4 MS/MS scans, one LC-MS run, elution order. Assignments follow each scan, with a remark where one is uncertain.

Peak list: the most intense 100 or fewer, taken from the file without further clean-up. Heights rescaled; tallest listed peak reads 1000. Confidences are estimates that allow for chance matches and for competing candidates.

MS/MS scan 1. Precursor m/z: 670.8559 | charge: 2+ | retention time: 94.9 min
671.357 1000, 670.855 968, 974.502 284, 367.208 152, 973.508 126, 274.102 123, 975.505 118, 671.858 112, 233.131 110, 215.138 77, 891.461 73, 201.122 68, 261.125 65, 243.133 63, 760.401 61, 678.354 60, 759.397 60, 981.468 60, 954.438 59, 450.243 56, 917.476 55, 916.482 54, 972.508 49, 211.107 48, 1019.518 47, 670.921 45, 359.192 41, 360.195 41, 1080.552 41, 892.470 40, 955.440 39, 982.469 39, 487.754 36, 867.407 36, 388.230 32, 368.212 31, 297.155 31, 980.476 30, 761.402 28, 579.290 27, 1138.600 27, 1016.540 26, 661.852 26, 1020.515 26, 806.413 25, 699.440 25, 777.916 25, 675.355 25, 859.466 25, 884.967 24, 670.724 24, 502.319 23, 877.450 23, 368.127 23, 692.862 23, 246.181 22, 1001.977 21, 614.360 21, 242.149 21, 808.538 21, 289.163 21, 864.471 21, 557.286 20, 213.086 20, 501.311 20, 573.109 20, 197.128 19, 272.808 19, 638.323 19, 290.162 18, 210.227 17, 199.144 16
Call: LN[Ammonia-loss]RPAQVEAGFR
Assignment confidence: 70%
Runners-up: anything else (30%)
Labelled peaks: 211.107 b(2), 297.155 int. PAQ, 367.208 b(3), 368.212 b(3) iso1, 450.243 y(4), 487.754 y(9)++, 557.286 y(10)-NH3++, 579.290 y(5), 661.852 prec-H2O++, 670.855 prec++, 671.357 prec++ iso1, 671.858 prec++ iso2, 678.354 y(6), 806.413 y(7), 877.450 y(8), 891.461 b(8), 892.470 b(8) iso1, 974.502 y(9), 975.505 y(9) iso1, 1019.518 b(10), 1020.515 b(10) iso1

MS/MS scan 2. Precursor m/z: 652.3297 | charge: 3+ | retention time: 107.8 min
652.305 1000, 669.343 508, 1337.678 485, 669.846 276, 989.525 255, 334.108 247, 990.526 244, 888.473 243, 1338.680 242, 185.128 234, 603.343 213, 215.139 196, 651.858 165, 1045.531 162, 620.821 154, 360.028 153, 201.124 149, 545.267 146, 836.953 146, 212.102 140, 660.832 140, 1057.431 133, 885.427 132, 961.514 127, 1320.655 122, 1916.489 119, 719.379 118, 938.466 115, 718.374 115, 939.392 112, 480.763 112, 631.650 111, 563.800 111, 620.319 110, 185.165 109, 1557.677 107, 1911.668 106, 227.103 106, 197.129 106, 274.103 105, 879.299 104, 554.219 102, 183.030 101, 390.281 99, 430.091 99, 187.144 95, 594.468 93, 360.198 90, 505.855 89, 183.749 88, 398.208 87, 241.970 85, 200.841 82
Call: LASDMVPNHTGIDSELVR with an M+1 precursor
Assignment confidence: 90%
Labelled peaks: 185.128 b(2), 274.103 int. ASD, 334.108 int. SDM, 563.800 y(10)++, 603.343 y(5), 620.319 int. PNHTGI, 620.821 y(11)++, 660.832 y(12)-NH3++, 669.343 y(12)++, 669.846 y(12)++ iso1, 718.374 y(6), 719.379 y(6) iso1, 885.427 y(16)++, 888.473 y(8), 989.525 y(9), 990.526 y(9) iso1, 1320.655 y(12)-NH3, 1337.678 y(12), 1338.680 y(12) iso1

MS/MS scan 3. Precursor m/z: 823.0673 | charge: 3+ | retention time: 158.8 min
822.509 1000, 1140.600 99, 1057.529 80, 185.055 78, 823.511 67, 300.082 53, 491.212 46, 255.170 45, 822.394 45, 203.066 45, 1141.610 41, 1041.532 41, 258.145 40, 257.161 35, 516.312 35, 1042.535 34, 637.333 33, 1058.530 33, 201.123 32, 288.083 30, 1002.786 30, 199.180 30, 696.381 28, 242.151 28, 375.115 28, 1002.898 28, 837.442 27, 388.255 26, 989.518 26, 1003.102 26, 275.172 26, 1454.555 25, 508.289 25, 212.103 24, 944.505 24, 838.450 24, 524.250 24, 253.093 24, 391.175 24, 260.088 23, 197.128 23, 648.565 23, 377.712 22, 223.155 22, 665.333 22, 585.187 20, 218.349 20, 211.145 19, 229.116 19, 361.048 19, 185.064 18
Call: DSDGDSIESGLHIVFGGYTQLQK with an M+1 precursor
Assignment confidence: 90%
Labelled peaks: 185.055 b(2)-H2O, 203.066 b(2), 257.161 y(2)-H2O, 258.145 y(2)-NH3, 260.088 int. SDG, 275.172 y(2), 288.083 int. DGD, 300.082 b(3)-H2O, 375.115 b(4), 388.255 y(3), 516.312 y(4), 837.442 y(7), 838.450 y(7) iso1, 1041.532 y(9), 1042.535 y(9) iso1, 1140.600 y(10), 1141.610 y(10) iso1

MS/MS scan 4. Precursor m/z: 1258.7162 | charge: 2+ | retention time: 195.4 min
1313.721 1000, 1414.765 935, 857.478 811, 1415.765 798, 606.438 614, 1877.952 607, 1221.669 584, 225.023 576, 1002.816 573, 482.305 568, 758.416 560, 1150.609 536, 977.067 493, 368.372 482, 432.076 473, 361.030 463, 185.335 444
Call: LTFLAESLLLTGQSAIVGGLEVAGR with an M+1 precursor
Assignment confidence: 60%
Runners-up: anything else (40%)
Labelled peaks: 758.416 y(8), 857.478 y(9), 1313.721 y(14), 1414.765 y(15), 1415.765 y(15) iso1

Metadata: The specimen is from Chlorobaculum tepidum TLS. Experimental condition: material: whole cell lysate; time: 40 hours post incubation. enzyme=trypsin. Fragmentation type: HCD.